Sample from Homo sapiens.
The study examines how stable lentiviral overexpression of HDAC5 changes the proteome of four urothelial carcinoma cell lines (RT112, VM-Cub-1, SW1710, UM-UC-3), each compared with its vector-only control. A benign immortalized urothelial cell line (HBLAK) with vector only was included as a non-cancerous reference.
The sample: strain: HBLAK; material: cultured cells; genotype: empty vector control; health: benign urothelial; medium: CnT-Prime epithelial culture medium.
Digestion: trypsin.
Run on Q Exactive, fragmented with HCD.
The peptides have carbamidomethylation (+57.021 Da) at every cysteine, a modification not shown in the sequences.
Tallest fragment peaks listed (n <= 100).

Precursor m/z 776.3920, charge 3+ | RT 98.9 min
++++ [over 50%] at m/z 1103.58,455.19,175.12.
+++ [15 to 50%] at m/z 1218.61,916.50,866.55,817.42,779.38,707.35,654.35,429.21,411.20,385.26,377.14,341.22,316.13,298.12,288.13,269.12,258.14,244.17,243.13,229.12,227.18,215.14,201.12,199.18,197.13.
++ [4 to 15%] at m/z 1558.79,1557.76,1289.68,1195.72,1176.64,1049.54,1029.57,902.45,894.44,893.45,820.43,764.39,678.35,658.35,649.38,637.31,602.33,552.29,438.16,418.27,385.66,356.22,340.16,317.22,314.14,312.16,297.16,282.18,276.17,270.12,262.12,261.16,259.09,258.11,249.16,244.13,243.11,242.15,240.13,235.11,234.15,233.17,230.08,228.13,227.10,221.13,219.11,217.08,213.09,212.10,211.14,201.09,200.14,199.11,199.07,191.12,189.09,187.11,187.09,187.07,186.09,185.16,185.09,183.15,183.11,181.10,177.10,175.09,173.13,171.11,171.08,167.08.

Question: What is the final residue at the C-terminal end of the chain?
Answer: Arginine (R).

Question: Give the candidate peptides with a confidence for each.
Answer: EWLIEVPGNADPLEDQFAKR
Chance of being right: 0.99

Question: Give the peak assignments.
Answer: 175.12 is y1, 261.16 is y4^2, 269.12 is int PGN, 288.13 is a2, 298.12 is b2-H2O, 316.13 is b2, 340.16 is int PGNA, 356.22 is int LIE, 411.20 is b3-H2O, 429.21 is b3, 455.19 is int PGNAD, 552.29 is y9^2, 649.38 is y5, 779.38 is y14^2, 893.45 is y7, 1103.58 is y9, 1218.61 is y10, 1557.76 is y14

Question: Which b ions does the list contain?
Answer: b2 and b3.

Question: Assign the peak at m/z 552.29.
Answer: The peak at m/z 552.29 is the ion y9^2, which here means the last 9 residues (PLEDQFAKR), charge 2+.

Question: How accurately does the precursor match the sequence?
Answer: Error -2.2 ppm vs. calculated m/z 776.3937.

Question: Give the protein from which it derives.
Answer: Ribosome biogenesis regulatory protein homolog (RRS1, Q15050), residues 155 to 174.